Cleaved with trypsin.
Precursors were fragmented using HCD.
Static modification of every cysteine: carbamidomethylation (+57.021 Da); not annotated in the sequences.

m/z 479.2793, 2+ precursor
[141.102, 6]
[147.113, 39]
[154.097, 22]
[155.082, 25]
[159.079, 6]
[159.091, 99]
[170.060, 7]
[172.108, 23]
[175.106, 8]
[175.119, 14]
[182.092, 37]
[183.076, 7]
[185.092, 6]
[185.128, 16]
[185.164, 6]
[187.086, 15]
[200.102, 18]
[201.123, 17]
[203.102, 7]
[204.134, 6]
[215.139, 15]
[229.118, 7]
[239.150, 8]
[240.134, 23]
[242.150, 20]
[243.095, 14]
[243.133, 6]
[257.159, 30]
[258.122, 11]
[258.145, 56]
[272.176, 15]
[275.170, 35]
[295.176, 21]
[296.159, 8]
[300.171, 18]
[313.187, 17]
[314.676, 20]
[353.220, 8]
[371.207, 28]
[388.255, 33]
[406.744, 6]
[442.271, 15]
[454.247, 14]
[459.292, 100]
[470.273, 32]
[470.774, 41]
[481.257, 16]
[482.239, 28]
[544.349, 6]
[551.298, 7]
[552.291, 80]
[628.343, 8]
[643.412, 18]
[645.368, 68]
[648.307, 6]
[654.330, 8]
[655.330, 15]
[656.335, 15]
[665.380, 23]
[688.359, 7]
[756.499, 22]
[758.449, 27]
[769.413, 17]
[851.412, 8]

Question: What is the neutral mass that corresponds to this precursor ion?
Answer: In daltons, 956.544, from (m/z − 1.00728) × 2.

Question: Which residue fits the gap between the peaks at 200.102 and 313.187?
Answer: The match is leucine or isoleucine (L/I): gap 113.085, residue mass 113.084.

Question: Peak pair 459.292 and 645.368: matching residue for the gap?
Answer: Peak-to-peak difference 186.076; matches tryptophan (W), residue mass 186.079.

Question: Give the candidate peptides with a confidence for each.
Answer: {"QALWALQK": "confident, 99%"}

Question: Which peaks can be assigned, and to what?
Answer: y1 (147.113); Imm-W (159.091); a2 (172.108); b2-18 (182.092); b2-17 (183.076); internal AL (185.128); b2 (200.102); internal LQ (242.150); y2-18 (257.159); internal WA (258.122); y2-17 (258.145); internal LW-28 (272.176); y2 (275.170); b3-18 (295.176); b3-17 (296.159); internal LW (300.171); b3 (313.187); y5-17^2+ (314.676); internal ALW (371.207); y3 (388.255); y4 (459.292); prec-18^2+ (470.273); b4-18 (481.257); b4-17 (482.239); b5-18 (552.291); y5-17 (628.343); y5 (645.368); b6-18 (665.380); y6 (758.449)

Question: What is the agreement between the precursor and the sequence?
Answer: Error -0.3 ppm vs. calculated m/z 479.2795.

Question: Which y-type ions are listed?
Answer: y1, y2, y3, y4, y5 and y6.

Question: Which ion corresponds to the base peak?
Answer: The peak at m/z 459.292 comes from y4, that is, the last 4 residues (ALQK), charge 1+.

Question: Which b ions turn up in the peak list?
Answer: b2 and b3.